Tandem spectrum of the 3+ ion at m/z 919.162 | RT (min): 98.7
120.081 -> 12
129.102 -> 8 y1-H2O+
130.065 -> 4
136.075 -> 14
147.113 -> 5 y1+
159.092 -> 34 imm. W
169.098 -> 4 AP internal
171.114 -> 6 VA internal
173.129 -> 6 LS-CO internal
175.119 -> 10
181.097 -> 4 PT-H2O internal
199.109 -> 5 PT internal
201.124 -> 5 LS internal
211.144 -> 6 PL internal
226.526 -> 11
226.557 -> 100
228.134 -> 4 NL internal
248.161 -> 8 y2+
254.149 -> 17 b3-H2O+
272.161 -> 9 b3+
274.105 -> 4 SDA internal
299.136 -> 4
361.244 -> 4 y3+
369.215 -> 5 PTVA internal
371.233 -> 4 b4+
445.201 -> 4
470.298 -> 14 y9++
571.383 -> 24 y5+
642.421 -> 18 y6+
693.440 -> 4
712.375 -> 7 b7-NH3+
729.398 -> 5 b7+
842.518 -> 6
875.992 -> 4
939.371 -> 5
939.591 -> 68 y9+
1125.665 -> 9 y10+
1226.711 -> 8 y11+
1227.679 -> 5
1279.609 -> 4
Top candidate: GTIVMNLLSDAAQSQTWPTVAPLITK
Certainty: fairly high, 90%
Modified residues: none; Formula: C123H203N31O38S; Monoisotopic mass: 2754.4626 Da; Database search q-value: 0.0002; Precursor neutral mass: 2754.464 Da

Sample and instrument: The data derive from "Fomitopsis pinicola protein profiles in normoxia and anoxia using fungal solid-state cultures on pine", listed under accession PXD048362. The sample material stems from Fomitopsis pinicola. The peptides come from proteins digested with trypsin. The instrument in this experiment was Orbitrap Exploris 480.